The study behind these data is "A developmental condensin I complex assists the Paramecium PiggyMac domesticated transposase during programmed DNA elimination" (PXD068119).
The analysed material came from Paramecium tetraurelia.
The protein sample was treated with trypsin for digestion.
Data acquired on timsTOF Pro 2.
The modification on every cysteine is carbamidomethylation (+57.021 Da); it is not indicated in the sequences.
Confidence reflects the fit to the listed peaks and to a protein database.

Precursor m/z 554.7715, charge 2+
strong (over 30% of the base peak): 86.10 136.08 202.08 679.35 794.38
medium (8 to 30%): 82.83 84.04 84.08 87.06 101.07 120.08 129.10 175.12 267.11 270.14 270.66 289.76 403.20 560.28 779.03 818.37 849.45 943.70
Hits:
#1 SNIDYLNNR (firm)
Modifications: none | Chemical formula: C46H73N15O17 | Matched intensity: 67% | Bond coverage: 5 of 8 | Precursor neutral mass: 1107.528 Da
Ions assigned: 86.10 = imm(L/I), 87.06 = imm(N), 136.08 = imm(Y), 175.12 = y1, 202.08 = b2, 403.20 = y3, 679.35 = y5, 794.38 = y6